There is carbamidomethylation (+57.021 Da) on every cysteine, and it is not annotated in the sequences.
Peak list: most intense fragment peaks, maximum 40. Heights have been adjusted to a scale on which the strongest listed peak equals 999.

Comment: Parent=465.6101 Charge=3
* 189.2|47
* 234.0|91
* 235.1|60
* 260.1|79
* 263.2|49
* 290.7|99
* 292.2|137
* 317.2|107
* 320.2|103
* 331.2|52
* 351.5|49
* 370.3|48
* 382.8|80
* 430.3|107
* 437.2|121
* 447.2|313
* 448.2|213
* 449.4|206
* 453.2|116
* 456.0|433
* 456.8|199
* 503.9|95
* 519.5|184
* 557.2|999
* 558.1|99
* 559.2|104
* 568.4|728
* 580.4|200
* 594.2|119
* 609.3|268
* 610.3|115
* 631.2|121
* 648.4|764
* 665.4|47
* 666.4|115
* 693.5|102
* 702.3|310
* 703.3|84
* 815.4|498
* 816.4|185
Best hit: VCEEIAIIPSK[Label:2H(4)]K[Label:2H(4)] - 99%
Mods: a SILAC label on K11 and a SILAC label on K12; Elemental formula: C61H99[2H]8N15O19S; Calculated mass: 1393.8091 Da; Explained intensity: 62%; Cleavages seen: 8 of 11; Source protein: Small ribosomal subunit protein eS17 (RPS17, P08708); Organism: Homo sapiens; Measured neutral mass: 1393.808 Da
Identified fragments: 557.2 = b10++; 648.4 = y11++; 568.4 = y10++; 815.4 = b7; 456.0 = b8-H2O++; 702.3 = b6; 580.4 = y5; 816.4 = b7 iso1; 631.2 = b5; 693.5 = y6; 290.7 = y5++; 503.9 = y9++; 703.3 = b6 iso1; 382.8 = y7++; 260.1 = b2; 351.5 = b6++; 370.3 = y3

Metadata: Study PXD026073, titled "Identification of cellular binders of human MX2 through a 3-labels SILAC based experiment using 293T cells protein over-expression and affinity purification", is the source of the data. Sampled organism(s): Homo sapiens. Sample conditions: strain: 293T; material: cell lysate; extract: streptavidin affinity purification. Protease used: trypsin. Acquisition instrument: LTQ Orbitrap Velos. Low-resolution MS/MS; allow 0.5 m/z on fragment masses.